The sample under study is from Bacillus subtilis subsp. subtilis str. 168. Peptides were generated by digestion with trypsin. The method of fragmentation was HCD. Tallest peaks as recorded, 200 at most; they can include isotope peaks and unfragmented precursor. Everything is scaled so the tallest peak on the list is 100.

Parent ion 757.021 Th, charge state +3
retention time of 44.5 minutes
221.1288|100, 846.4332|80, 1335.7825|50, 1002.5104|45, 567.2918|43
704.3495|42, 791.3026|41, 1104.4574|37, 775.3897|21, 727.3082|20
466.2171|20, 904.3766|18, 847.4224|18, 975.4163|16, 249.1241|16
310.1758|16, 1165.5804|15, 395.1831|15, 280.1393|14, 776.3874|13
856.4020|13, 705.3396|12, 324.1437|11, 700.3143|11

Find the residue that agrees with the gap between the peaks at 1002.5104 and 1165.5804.
With a residue mass of 163.0633, tyrosine (Y) matches the gap of 163.0700.

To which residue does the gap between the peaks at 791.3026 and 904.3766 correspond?
Peak-to-peak difference 113.0740; matches leucine or isoleucine (L/I), residue mass 113.0841.

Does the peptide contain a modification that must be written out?
Yep: oxidation on M4.

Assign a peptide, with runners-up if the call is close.
TFEM(ox)HEIAEYGVAAHWAYK, probability 98%

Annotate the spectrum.
y2 = 310.1758 | y4 = 567.2918 | y5 = 704.3495 | y6 = 775.3897 | y7 = 846.4332 | y9 = 1002.5104 | y10 = 1165.5804 | b2 = 249.1241 | b6 = 791.3026 | b7 = 904.3766 | b8 = 975.4163 | b9 = 1104.4574 | b6-CH4SO = 727.3082 | a2 = 221.1288 | int AAH = 280.1393 | int HW = 324.1437 | int AHW = 395.1831 | int AAHW = 466.2171 | y6 iso1 = 776.3874

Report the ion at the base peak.
At m/z 221.1288 the ion is a2, which denotes the first 2 residues (TF), charge 1+, minus CO.

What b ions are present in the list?
b2, b6, b7, b8 and b9.

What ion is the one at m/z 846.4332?
The signal at m/z 846.4332 corresponds to y7, namely the last 7 residues (AAHWAYK), charge 1+.